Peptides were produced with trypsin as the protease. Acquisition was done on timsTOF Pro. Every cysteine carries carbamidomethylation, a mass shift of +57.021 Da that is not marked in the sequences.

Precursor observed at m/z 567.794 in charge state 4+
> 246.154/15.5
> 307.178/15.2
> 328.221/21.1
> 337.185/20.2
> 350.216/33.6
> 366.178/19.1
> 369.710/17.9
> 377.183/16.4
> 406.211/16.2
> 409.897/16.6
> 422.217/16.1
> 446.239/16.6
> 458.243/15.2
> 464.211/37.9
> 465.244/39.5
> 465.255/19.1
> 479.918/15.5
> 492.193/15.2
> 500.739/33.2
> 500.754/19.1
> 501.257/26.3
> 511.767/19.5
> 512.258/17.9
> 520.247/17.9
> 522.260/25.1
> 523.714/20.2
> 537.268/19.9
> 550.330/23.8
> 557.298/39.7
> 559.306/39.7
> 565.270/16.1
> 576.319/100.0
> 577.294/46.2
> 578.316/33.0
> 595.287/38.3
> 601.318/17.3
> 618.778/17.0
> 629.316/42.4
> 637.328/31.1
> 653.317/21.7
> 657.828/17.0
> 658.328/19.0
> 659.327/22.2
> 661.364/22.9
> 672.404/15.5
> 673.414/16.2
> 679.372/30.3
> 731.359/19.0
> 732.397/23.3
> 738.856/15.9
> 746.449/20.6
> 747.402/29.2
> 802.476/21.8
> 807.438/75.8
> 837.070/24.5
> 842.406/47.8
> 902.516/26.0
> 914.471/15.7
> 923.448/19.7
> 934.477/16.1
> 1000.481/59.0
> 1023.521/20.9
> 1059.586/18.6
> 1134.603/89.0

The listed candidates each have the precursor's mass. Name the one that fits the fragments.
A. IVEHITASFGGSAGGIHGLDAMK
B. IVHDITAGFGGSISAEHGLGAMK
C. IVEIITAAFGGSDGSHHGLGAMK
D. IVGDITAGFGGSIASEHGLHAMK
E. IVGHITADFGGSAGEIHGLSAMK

B

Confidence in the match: 0.99
What each peak is: 350.216 b3, 366.178 int HDI, 377.183 int TAGF, 406.211 y4, 465.244 b4, 500.754 y10^2+, 557.298 y11^2+, 576.319 y6, 629.316 y13^2+, 657.828 y14^2+, 658.328 y14^2+ iso1, 661.364 b6-H2O, 679.372 b6, 731.359 y15^2+, 732.397 b7-H2O, 807.438 b8, 842.406 y8, 1000.481 y10